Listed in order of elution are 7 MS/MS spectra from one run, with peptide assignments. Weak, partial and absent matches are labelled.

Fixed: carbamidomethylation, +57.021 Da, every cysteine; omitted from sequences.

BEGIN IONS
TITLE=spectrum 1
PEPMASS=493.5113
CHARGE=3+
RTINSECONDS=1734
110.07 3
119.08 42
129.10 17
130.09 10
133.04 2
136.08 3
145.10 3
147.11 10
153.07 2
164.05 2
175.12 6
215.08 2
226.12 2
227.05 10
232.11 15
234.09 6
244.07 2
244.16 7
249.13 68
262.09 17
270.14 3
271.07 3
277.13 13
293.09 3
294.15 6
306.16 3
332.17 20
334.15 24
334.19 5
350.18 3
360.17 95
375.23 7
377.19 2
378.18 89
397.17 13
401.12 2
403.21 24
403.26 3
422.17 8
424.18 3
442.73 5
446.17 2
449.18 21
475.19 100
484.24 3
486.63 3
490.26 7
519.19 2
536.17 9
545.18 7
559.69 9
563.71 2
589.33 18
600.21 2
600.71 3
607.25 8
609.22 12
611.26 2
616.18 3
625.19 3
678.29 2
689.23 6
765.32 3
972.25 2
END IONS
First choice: TCVADESAANCDK with a calcium ion in place of two protons (+37.947 Da) (unlocalised) - 40% / other - 60%
Peak labels:
y1 147.11
y3 422.17
y5 607.25
y6 678.29
y7 765.32
y10^2+ 559.69
y11^2+ 609.22
y12^2+ 689.23
b2 262.09
y1-H2O 129.10
y1-NH3 130.09
y4-NH3 519.19
y11-H2O^2+ 600.21
y11-NH3^2+ 600.71
b2-H2O 244.07
a2 234.09
Imm-C(cam) 133.04

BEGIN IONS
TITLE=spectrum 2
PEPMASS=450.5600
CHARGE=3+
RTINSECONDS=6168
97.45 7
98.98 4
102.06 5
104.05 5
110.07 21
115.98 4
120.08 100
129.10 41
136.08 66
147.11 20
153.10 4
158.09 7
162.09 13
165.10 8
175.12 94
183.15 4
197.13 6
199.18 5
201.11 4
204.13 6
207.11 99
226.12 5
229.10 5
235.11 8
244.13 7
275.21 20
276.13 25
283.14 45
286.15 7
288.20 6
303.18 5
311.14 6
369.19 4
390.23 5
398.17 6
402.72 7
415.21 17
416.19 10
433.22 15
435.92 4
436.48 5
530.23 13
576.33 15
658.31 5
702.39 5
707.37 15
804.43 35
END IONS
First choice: SFYFPMSVDKK with an M+1 precursor - 99%
Mods: none | Molecular formula: C64H93N13O17S | Bonds covered: 8 of 10
Peak labels:
y1 147.11
y2 275.21
y3 390.23
y5 576.33
y6 707.37
y7 804.43
y7^2+ 402.72
b2 235.11
b3 398.17
y1-H2O 129.10
a2 207.11
internal PM-CO 201.11
internal PM 229.10
internal DK 244.13
internal FY-CO 283.14
internal FY 311.14
Imm-M 104.05
Imm-F 120.08
Imm-Y 136.08

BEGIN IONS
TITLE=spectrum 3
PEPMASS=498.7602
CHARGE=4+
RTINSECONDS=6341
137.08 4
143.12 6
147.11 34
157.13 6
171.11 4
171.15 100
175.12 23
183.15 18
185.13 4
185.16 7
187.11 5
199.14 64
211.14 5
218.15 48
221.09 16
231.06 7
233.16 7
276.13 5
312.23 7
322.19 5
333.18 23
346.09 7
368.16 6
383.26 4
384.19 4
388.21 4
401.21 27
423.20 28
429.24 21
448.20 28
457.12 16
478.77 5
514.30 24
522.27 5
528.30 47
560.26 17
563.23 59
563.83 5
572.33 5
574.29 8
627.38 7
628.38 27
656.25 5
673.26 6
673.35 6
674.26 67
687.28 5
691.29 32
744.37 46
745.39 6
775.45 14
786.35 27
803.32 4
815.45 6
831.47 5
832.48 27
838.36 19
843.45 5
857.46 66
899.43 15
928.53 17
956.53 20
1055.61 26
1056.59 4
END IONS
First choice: VVIALHHGLDVFQDDDAK - 99%
Mods: none | Molecular formula: C89H138N24O28 | Bonds covered: 11 of 17
Peak labels:
y1 147.11
y2 218.15
y3 333.18
y4 448.20
y5 563.23
y6 691.29
y7 838.36
b2 199.14
b3 312.23
b4 383.26
b10^2+ 528.30
y6-NH3 674.26
a2 171.15
internal GL-CO 143.12
internal IA-CO 157.13
internal GL 171.11
internal IA 185.13
internal DD 231.06
internal FQ 276.13
internal ALH 322.19
internal DDD 346.09
internal LHH 388.21
internal HGLD 423.20

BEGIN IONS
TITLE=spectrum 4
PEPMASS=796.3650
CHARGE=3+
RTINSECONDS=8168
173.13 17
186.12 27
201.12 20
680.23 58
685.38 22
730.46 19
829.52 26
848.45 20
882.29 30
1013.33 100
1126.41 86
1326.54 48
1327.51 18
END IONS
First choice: STGKPTLYNVSLIMSDTGGTCY plus a sodium ion in place of a proton (+21.982 Da), site not determined - 40% / other - 60%
Peak labels:
y8 882.29
y9 1013.33
y10 1126.41
y12 1326.54
b7 685.38
b8 848.45
internal SL-CO 173.13
internal GK 186.12
internal SL 201.12

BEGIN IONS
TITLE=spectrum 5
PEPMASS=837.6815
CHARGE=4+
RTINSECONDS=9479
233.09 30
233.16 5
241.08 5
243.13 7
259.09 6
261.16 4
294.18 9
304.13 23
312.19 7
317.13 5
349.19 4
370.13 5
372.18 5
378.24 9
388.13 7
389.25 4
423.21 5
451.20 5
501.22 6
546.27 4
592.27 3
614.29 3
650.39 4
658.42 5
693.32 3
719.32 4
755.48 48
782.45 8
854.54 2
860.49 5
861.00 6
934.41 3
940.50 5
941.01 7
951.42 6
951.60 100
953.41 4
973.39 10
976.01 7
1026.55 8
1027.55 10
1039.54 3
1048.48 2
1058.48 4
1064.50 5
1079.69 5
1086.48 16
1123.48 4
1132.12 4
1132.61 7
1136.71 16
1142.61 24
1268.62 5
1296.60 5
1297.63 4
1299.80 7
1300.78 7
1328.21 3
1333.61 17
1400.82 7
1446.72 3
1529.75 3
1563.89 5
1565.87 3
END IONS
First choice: TMAFLEEELPITACGVYTYGKPVPGLVTLR and a sodium ion in place of a proton (+21.982 Da), position not fixed by the fragments - 90%
Peak labels:
y3 389.25
y6 658.42
y7 755.48
y7^2+ 378.24
y8 854.54
y9 951.60
y10 1079.69
y11 1136.71
y12^2+ 650.39
y13 1400.82
y14 1563.89
y14^2+ 782.45
y16^2+ 860.49
y17^2+ 940.50
y18^2+ 976.01
y19^2+ 1026.55
y24^2+ 1328.21
b2 233.09
b3 304.13
b4 451.20
b6 693.32
b8 973.39
b9 1086.48
b11 1296.60
b5-H2O 546.27
a4 423.21
a9 1058.48
a11 1268.62
internal FL-CO 233.16
internal EE-H2O 241.08
internal LE 243.13
internal EE 259.09
internal FL 261.16
internal PVP 294.18
internal PIT 312.19
internal CGV 317.13
internal YGK 349.19
internal LEE 372.18
y16^2+ isotope 861.00
y17^2+ isotope 941.01

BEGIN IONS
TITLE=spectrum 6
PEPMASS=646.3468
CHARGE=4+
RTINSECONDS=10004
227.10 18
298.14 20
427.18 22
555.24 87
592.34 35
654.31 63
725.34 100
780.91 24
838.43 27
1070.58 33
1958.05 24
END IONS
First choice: PEAEQVALLAVDYLNNHLLQGFK - 90%
Mods: none | Molecular formula: C118H184N30O35 | Bonds covered: 10 of 22
Peak labels:
y5 592.34
y9 1070.58
y13^2+ 780.91
b2 227.10
b3 298.14
b4 427.18
b5 555.24
b6 654.31
b7 725.34
b8 838.43

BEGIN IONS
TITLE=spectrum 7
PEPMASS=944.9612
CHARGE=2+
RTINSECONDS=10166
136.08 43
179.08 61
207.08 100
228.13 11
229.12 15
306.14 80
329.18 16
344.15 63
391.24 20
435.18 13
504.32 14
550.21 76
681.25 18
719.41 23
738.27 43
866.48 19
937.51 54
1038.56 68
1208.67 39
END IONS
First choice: (+43.01)-YVEDMGLTAFTNLMIK - 90%
Mods: carbamylation on the N-terminus | Molecular formula: C84H133N19O26S2 | Bonds covered: 12 of 15
Peak labels:
y3 391.24
y4 504.32
y6 719.41
y7 866.48
y8 937.51
y9 1038.56
y11 1208.67
b1 207.08
b2 306.14
b3 435.18
b4 550.21
b5 681.25
b6 738.27
a1 179.08
internal NL 228.13
internal VE 229.12
internal TNL 329.18
internal VED 344.15
Imm-Y 136.08

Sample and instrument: Proteolysis: trypsin. Mass spectrometer used: Q Exactive Plus.